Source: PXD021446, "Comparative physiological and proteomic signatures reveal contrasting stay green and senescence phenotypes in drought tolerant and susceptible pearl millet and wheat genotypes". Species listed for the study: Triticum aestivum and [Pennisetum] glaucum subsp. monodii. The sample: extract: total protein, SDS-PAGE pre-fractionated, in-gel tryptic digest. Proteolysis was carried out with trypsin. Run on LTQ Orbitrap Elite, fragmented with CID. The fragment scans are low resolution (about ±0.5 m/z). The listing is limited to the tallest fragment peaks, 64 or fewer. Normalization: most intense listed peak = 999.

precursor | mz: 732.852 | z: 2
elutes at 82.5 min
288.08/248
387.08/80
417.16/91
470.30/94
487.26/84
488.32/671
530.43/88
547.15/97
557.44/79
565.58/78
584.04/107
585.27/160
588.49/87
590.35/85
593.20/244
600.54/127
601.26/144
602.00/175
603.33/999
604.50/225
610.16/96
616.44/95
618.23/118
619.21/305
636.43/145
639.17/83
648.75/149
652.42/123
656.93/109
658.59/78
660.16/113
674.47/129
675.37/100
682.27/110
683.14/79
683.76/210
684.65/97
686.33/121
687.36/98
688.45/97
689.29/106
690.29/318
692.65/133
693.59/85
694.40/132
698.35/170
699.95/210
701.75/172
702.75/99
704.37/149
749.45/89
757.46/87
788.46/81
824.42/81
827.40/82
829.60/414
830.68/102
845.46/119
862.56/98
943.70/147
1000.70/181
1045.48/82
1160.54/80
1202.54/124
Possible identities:
1) FDSDGNLIDAEIR (prob. 0.99)
PTMs: none | Formula: C62H97N17O24 | Theoretical neutral mass: 1463.6892 Da | Explained intensity: 47% | Backbone bonds with an ion: 9 of 12 | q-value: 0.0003 | Measured neutral mass: 1463.689 Da
What each peak is:
288.08  y2
417.16  y3
470.30  y4-18
488.32  y4
585.27  y5-18
602.00  y11^2+
603.33  y5
604.50  y5 13C
618.23  b6-18
619.21  b6-17
636.43  b6
749.45  b7
829.60  y7
830.68  y7 13C
845.46  b8-17
862.56  b8
943.70  y8
1000.70  y9
1160.54  b11-17
1202.54  y11